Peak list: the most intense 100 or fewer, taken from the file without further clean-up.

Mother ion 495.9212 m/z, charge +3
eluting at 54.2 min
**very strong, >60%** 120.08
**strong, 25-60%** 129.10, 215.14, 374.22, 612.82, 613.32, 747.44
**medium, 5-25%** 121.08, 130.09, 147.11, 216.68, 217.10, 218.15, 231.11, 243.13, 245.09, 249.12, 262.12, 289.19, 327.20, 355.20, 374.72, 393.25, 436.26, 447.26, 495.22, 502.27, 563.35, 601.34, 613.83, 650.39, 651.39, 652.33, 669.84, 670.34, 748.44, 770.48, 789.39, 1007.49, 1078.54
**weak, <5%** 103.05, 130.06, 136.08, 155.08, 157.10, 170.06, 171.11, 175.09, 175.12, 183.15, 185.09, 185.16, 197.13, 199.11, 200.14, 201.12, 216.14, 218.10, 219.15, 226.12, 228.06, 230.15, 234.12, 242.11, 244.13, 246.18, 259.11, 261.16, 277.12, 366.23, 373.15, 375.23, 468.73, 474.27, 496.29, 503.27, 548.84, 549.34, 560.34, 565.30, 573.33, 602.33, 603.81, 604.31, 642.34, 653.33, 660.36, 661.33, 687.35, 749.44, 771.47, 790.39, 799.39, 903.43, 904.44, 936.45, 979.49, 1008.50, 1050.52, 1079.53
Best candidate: FNPRATFSEFAAK
Conf.: 99%
PTMs: none
Elemental formula: C69H100N18O19
Share of listed intensity explained: 42%
Bond coverage: 9 of 12
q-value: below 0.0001
Species: Mus musculus
Fragment ions:
- Imm-F, 120.08
- Imm-F M+1, 121.08
- y1-H2O, 129.10
- y1-NH3, 130.09
- y1, 147.11
- y2-H2O, 200.14
- y2-NH3, 201.12
- y2, 218.15
- a2, 234.12
- b2-NH3, 245.09
- b2, 262.12
- y3, 289.19
- y4, 436.26
- y5, 565.30
- y11-H2O++, 603.81
- y11-NH3++, 604.31
- y11++, 612.82
- y11++ M+1, 613.32
- y11++ M+2, 613.83
- y6, 652.33
- y6 M+1, 653.33
- y12++, 669.84
- y12++ M+1, 670.34
- b6, 687.35
- y7, 799.39
- b8-H2O, 903.43

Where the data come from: This one is from Mus musculus. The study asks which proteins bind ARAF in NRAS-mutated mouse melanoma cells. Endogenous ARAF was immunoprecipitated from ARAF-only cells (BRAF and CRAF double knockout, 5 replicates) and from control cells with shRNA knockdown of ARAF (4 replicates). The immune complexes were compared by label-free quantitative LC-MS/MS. Experimental condition: strain: NRAS-mutated mouse melanoma cells; material: cultured melanoma cells; medium: HAM F-12 with 10% fetal bovine serum; extract: anti-ARAF immunoprecipitation, on-bead tryptic digest. The sample was digested using trypsin. Instrument: Q Exactive HF-X, HCD.